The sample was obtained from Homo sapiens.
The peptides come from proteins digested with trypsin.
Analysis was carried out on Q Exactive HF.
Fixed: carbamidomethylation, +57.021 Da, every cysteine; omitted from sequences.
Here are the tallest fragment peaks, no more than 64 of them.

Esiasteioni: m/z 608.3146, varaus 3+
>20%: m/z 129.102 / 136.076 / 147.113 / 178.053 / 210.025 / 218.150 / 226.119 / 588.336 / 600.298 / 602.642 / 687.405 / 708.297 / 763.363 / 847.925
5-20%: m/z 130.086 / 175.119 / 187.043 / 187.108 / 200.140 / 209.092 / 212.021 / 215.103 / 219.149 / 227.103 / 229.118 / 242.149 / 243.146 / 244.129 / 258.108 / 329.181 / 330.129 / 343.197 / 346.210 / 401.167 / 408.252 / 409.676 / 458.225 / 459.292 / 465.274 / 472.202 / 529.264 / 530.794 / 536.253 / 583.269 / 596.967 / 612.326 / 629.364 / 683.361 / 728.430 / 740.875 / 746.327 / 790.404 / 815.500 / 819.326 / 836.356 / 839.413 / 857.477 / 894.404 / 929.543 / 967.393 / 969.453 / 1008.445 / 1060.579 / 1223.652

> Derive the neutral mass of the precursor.
Neutral mass: 1821.922 Da; formula: (m/z − 1.00728) × 3.

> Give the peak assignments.
147.113 = y1; 218.150 = y2; 346.210 = y3; 459.292 = y4; 588.336 = y5; 687.405 = y6; 815.500 = y7; 408.252 = y7^2; 929.543 = y8; 465.274 = y8^2; 1060.579 = y9; 530.794 = y9^2; 1223.652 = y10; 612.326 = y10^2; 683.361 = y12^2; 740.875 = y13^2; 790.404 = y14^2; 847.925 = y15^2; 244.129 = b2; 343.197 = b3; 458.225 = b4; 529.264 = b5; 600.298 = b6; 763.363 = b7; 894.404 = b8; 1008.445 = b9; 129.102 = y1-18; 130.086 = y1-17; 200.140 = y2-18; 329.181 = y3-17; 839.413 = y15-17^2; 226.119 = b2-18; 227.103 = b2-17; 583.269 = b6-17; 602.642 = p-17^3; 187.108 = internal-DV-28; 215.103 = internal-DV; 229.118 = internal-VE; 242.149 = internal-LQ; 243.146 = internal-NK; 258.108 = internal-DAA; 330.129 = internal-DVD; 401.167 = internal-DVDA; 136.076 = immonium Y

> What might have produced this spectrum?
* KDVDAAYMNKVELQAK (99%)

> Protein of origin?
Keratin, type II cytoskeletal 6A (KRT6A, P02538), residues 272 to 287 (other genes whose proteins hold it: 3).